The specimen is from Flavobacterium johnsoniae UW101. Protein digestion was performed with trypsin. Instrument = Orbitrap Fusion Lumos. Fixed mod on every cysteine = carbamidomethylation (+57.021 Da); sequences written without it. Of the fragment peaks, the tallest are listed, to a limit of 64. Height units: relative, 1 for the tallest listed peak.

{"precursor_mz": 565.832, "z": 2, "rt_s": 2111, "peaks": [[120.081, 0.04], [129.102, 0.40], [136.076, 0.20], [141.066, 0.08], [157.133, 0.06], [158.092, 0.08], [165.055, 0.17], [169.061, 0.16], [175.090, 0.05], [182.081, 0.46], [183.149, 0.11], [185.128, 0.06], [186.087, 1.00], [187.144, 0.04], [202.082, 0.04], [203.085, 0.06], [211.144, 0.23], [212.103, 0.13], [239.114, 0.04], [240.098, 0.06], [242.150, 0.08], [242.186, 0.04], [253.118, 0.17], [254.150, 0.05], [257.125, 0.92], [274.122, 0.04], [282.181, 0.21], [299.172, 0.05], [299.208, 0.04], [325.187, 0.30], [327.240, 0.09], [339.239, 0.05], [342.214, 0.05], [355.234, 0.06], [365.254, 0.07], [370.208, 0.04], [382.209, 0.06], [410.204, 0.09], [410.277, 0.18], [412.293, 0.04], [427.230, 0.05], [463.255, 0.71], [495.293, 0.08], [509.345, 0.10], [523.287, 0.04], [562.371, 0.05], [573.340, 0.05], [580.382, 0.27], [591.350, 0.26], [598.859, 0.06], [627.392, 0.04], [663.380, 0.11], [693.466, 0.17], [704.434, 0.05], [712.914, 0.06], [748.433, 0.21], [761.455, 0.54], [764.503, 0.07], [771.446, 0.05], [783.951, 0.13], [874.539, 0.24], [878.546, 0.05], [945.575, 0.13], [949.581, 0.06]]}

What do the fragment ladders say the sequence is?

A precursor at m/z 565.832 with charge 2+ means a neutral mass of 1129.649 Da.

y ladder, starting at 19.018 for water plus a proton, read from the C-terminus:
y1 182.081: +163.063 = Y
y2 253.118: +71.037 = A
y4 463.255: +210.137 = tentatively L/I + P, order unknown
y5 591.350: +128.095 = K
y6 704.434: +113.084 = L/I
y7 761.455: +57.021 = G
y8 874.539: +113.084 = L/I
y9 945.575: +71.036 = A
Delta (MH+ - last y): 185.08 = tentatively A + N, or G + Q, order unknown

Beginning at a proton (1.007), read the b ions from the N-terminus:
b2 186.087: +185.080 = tentatively A + N, or G + Q, order unknown
b3 257.125: +71.038 = A
b4 370.208: +113.083 = L/I
b5 427.230: +57.022 = G
b? 878.546: +451.316 = an unresolved gap
b? 949.581: +71.035 = A
Step from the final b ion to the whole peptide (MH+ - H2O): 163.07 = Y

The steps fix {185.080}ALGLK{210.137}AY, where a mass stands for residues that they leave open. Mass does not tell L from I, so L stands for either.

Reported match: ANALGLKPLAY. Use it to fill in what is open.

- AN: calculated 185.080, observed 185.080
- PL: calculated 210.137, observed 210.137
The peptide's calculated mass is 1129.650 Da.

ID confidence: 99%
Fragment annotation:
m/z 186.09: b2+
m/z 257.13: b3+
m/z 463.26: y4+
m/z 761.46: y7+
m/z 182.08: y1+
m/z 591.35: y5+
m/z 874.54: y8+
m/z 211.14: int PL
m/z 748.43: b8-NH3+
m/z 282.18: int PLA
m/z 136.08: Imm-Y
m/z 410.28: int KPLA
m/z 253.12: y2+
m/z 169.06: b2-NH3+
m/z 945.58: y9+
m/z 183.15: int PL-CO
m/z 410.20: b5-NH3+
m/z 242.15: int ALG
m/z 158.09: a2+
m/z 157.13: int AL-CO
m/z 240.10: b3-NH3+
m/z 949.58: b10+
m/z 355.23: int ALGL
m/z 185.13: int AL
m/z 342.21: a4+
m/z 878.55: b9+
m/z 704.43: y6+
m/z 339.24: int LKP
m/z 427.23: b5+
m/z 299.17: int NAL
m/z 523.29: b6-NH3+
m/z 299.21: int GLK
m/z 242.19: int LK
m/z 412.29: int LGLK
m/z 239.11: b3-H2O+
m/z 370.21: b4+